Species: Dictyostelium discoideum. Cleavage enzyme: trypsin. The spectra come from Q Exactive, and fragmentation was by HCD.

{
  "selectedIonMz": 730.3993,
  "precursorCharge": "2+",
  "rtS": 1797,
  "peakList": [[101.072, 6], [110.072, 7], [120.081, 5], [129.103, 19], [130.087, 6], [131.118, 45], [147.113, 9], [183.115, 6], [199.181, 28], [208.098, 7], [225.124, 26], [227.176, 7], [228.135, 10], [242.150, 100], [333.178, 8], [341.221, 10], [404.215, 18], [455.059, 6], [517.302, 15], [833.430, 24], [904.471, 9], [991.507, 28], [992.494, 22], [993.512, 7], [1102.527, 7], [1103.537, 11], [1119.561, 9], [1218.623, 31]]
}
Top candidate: LQVQSASTQIAADK (0.99)
Modifications: none | Formula: C61H106N18O23 | Matched intensity: 69% | Bond coverage: 9 of 13 | Protein match: Mitochondrial substrate carrier family protein ancA (ancA, O97470) | Termini: one end was not made by the enzyme | Residues the ladder does not order: L1-Q2, S7-Q9, A12-D13
Matched peaks: y1 147.113 | y3 333.178 | y4 404.215 | y5 517.302 | y8 833.430 | y9 904.471 | y10 991.507 | y11 1119.561 | y12 1218.623 | b2 242.150 | b3 341.221 | y1-H2O 129.103 | y1-NH3 130.087 | y11-NH3 1102.527 | b2-NH3 225.124 | internal QV 228.135 | imm Q 101.072